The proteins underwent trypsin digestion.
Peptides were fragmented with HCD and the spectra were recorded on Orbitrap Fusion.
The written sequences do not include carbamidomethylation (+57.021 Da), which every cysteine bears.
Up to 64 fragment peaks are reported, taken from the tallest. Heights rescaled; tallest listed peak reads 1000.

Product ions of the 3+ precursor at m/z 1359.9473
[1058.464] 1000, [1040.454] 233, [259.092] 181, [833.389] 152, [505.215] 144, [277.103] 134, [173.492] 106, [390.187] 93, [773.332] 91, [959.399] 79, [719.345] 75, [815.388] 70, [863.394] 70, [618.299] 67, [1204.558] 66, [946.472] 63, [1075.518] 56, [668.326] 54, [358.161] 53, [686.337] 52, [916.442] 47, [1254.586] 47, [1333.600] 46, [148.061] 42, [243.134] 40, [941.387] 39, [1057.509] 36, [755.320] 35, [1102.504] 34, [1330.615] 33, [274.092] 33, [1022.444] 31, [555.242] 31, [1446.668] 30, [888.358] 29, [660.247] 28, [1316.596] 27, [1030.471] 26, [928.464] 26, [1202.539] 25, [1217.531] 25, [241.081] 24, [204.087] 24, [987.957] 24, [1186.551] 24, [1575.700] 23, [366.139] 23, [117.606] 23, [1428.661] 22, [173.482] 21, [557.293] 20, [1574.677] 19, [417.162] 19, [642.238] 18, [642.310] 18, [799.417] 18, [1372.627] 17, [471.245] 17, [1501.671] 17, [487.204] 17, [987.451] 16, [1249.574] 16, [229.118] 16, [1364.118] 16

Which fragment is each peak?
{"148.06": "y(1)", "277.10": "y(2)", "390.19": "y(3)", "505.22": "y(4)", "618.30": "y(5)", "719.35": "y(6)", "833.39": "y(7)", "946.47": "y(8)", "1075.52": "y(9)", "1204.56": "y(10)", "1333.60": "y(11)", "417.16": "b(4)", "660.25": "b(7)", "773.33": "b(8)", "888.36": "b(9)", "959.40": "b(10)", "1058.46": "b(11)", "1254.59": "b(13)", "259.09": "y(2)-H2O", "487.20": "y(4)-H2O", "928.46": "y(8)-H2O", "1057.51": "y(9)-H2O", "1186.55": "y(10)-H2O", "642.24": "b(7)-H2O", "755.32": "b(8)-H2O", "941.39": "b(10)-H2O", "1040.45": "b(11)-H2O", "1030.47": "a(11)", "229.12": "int. ID", "243.13": "int. EL", "358.16": "int. EDL", "471.25": "int. LDEL", "555.24": "int. PVDEN", "668.33": "int. PVDENL"}

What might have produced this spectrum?
- EGTEN(+0.98)GAIDAVPVDENLFTGEDLDELEEELNTLDLEE	95%